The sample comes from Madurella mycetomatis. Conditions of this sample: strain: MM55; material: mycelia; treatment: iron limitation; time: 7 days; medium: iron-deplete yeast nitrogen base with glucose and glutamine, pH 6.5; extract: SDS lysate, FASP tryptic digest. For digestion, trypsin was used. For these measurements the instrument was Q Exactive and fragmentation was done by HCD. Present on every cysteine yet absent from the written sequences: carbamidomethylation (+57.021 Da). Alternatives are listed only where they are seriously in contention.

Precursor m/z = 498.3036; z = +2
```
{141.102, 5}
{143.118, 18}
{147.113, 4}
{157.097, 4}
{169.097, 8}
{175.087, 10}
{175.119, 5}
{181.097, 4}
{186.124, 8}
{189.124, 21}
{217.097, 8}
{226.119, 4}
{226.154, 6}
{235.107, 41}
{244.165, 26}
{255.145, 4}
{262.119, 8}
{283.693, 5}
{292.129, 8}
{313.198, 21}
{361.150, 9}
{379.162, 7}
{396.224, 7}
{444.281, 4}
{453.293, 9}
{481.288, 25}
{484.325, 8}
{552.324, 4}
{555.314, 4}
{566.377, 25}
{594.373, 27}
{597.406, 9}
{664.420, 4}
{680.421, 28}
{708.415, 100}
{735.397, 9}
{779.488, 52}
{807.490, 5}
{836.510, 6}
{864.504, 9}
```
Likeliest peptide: GVRPAINVGL
How sure: 99%
PTMs: none
Elemental formula: C44H78N14O12
Intensity explained: 59%
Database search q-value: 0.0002
Protein match: ATP synthase subunit alpha (MMYC01_208904, A0A175VRU2)
Organism: Madurella mycetomatis
Precursor neutral mass: 994.593 Da
Peptide ends: one end was not made by the enzyme
Order not shown by the fragments: G1-V2, P4-A5
Annotated peaks:
```
{141.102, 5} unassigned
{143.118, 18} unassigned
{147.113, 4} unassigned
{157.097, 4} b(2)
{169.097, 8} unassigned
{175.087, 10} unassigned
{175.119, 5} unassigned
{181.097, 4} unassigned
{186.124, 8} unassigned
{189.124, 21} y(2)
{217.097, 8} unassigned
{226.119, 4} unassigned
{226.154, 6} unassigned
{235.107, 41} unassigned
{244.165, 26} unassigned
{255.145, 4} unassigned
{262.119, 8} unassigned
{283.693, 5} unassigned
{292.129, 8} unassigned
{313.198, 21} b(3)
{361.150, 9} unassigned
{379.162, 7} unassigned
{396.224, 7} int(PAIN)
{444.281, 4} unassigned
{453.293, 9} a(5)
{481.288, 25} b(5)
{484.325, 8} unassigned
{552.324, 4} unassigned
{555.314, 4} unassigned
{566.377, 25} a(6)
{594.373, 27} b(6)
{597.406, 9} unassigned
{664.420, 4} unassigned
{680.421, 28} a(7)
{708.415, 100} b(7)
{735.397, 9} unassigned
{779.488, 52} a(8)
{807.490, 5} b(8)
{836.510, 6} a(9)
{864.504, 9} b(9)
```